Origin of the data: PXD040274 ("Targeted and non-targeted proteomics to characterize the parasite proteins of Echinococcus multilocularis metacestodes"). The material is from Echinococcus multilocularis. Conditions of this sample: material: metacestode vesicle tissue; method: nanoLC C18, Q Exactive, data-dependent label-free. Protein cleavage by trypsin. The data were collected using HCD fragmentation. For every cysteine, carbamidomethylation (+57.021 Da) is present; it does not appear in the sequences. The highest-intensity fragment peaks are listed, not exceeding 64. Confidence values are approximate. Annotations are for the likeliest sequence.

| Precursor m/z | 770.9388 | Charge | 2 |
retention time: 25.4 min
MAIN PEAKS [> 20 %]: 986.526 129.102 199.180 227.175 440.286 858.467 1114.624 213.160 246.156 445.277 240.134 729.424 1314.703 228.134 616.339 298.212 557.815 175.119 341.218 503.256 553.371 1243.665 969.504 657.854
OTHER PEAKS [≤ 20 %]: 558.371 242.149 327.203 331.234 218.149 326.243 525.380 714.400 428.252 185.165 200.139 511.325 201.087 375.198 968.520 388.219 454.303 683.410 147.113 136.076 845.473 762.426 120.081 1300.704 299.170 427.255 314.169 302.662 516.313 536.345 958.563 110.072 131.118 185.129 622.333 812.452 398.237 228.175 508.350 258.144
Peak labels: y1 +R at 175.119, y2 +A at 246.156, y3 +E at 375.198, y4 +Q at 503.256, y5 +L at 616.339, y6 +L at 729.424, y7 +E at 858.467, y8 +Q at 986.526, y9 +K at 1114.624, y9^2 at 557.815, y10 +E at 1243.665, y10^2 at 622.333, y11 +A at 1314.703, y11^2 at 657.854, y12^2 +L at 714.400, b2 +LL at 227.175, b3 +A at 298.212, b4 +E at 427.255, b6 +KQ at 683.410, b7 +E at 812.452, y8-H2O at 968.520, y8-NH3 at 969.504, a2 at 199.180, precursor-NH3^2 at 762.426, internal-LA at 185.129, internal-AE at 201.087, internal-EK-H2O at 240.134, internal-LQ at 242.149, internal-EK at 258.144, internal-LAE at 314.169
Ranked matches:
1) LLAEKQELLQEAR [almost certain, 99%]
Modifications: none; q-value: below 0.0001; Organism: Echinococcus multilocularis; Neutral mass: 1539.863 Da